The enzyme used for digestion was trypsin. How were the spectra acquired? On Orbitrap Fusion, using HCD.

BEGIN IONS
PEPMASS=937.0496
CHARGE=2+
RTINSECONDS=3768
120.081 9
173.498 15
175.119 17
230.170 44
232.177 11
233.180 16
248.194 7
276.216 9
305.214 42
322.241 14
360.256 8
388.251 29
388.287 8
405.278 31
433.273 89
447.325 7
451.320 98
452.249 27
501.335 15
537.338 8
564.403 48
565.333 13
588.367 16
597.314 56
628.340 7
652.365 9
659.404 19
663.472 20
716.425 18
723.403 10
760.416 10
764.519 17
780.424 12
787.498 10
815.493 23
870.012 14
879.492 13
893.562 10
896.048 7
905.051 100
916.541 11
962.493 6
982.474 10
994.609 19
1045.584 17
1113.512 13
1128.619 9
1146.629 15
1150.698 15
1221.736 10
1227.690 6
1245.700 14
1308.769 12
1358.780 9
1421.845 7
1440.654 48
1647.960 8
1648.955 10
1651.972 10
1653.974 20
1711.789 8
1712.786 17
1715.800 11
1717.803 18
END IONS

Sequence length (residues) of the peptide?
Number of residues: 12.

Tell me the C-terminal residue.
Lysine [K].

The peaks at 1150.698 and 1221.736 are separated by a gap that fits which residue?
Gap of 71.038 observed, consistent with residue mass 71.037 for alanine (A).

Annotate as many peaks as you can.
305.214 is tag ion, 451.320 is y1, 452.249 is b1, 501.335 is b2-CH4SO, 537.338 is a2, 564.403 is y2, 565.333 is b2, 588.367 is b3-CH4SO, 652.365 is b3, 659.404 is b4-CH4SO, 663.472 is y3, 716.425 is b5-CH4SO, 723.403 is b4, 764.519 is y4, 780.424 is b5, 815.493 is b6-CH4SO, 879.492 is b6, 893.562 is y5, 905.051 is parent-CH4SO²⁺, 916.541 is b7-CH4SO, 994.609 is y6, 1045.584 is b8-CH4SO, 1146.629 is b9-CH4SO, 1150.698 is y8, 1221.736 is y9, 1245.700 is b10-CH4SO, 1308.769 is y10, 1358.780 is b11-CH4SO, 1421.845 is y11

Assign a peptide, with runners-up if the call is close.
[TMTpro]-M[Oxidation]LSAGVTETVLK[TMTpro]
Posterior probability: 0.99

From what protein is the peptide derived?
Rap1 GTPase-GDP dissociation stimulator 1 (Rap1gds1, A0A0G2K1D2), residues 398 to 409.

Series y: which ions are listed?
y1, y2, y3, y4, y5, y6, y8, y9, y10 and y11.